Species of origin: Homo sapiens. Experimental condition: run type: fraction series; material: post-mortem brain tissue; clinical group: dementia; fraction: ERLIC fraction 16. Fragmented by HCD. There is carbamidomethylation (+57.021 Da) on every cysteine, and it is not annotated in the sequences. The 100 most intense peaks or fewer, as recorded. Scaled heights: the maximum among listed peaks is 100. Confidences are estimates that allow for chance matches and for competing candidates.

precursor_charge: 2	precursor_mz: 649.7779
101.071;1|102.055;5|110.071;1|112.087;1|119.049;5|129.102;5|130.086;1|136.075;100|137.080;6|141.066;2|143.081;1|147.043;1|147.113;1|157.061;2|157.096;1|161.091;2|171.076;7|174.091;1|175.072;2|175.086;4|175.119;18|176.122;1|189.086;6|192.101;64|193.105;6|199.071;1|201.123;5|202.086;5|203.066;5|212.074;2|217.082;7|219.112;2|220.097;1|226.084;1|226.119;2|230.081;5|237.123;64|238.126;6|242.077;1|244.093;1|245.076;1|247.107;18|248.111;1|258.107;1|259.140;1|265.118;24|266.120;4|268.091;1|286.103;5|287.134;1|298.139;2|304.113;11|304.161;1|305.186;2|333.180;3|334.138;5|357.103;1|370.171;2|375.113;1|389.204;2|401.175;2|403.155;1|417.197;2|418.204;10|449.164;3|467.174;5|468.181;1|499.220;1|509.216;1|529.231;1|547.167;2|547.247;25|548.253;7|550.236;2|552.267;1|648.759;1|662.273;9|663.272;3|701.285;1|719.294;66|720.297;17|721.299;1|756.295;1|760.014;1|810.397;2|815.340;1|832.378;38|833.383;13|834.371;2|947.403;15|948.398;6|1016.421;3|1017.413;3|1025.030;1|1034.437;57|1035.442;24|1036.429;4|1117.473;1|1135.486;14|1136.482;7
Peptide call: YTSDLGDENER (0.99)
Theoretical neutral mass: 1297.5422 Da
Precursor error: -0.8 ppm
Cleavages seen: 10 of 10
Protein: Serine hydrolase RBBP9 (RBBP9, O75884)
Location: 99-109
Species: Homo sapiens
Observed mass: 1297.541 Da
Fragment matches:
y1: 175.119
y2: 304.161
y3: 418.204
y4: 547.247
y5: 662.273
y6: 719.294
y7: 832.378
y8: 947.403
y9: 1034.437
y10: 1135.486
b2: 265.118
b4: 467.174
y2-NH3: 287.134
y3-NH3: 401.175
y4-H2O: 529.231
y6-H2O: 701.285
y9-H2O: 1016.421
y10-H2O: 1117.473
b2-H2O: 247.107
b3-H2O: 334.138
b4-H2O: 449.164
a2: 237.123
int TS-CO: 161.091
int TS-H2O: 171.076
int SD-CO: 175.072
int TS: 189.086
int SD: 203.066
int DE-CO: 217.082
int EN-H2O: 226.084
int EN: 244.093
int DE: 245.076
int TSD-H2O: 286.103
int TSD: 304.113
int TSDL: 417.197
imm(E): 102.055
imm(R-NH3): 112.087
imm(Y): 136.075
imm(Y) 13C: 137.080
y1 13C: 176.122
a2 13C: 238.126
b2-H2O 13C: 248.111
b2 13C: 266.120
b4 13C: 468.181
y4 13C: 548.253
y5 13C: 663.272
y6 13C: 720.297
y6 13C2: 721.299
y7 13C: 833.383
y9 13C: 1035.442
y10 13C: 1136.482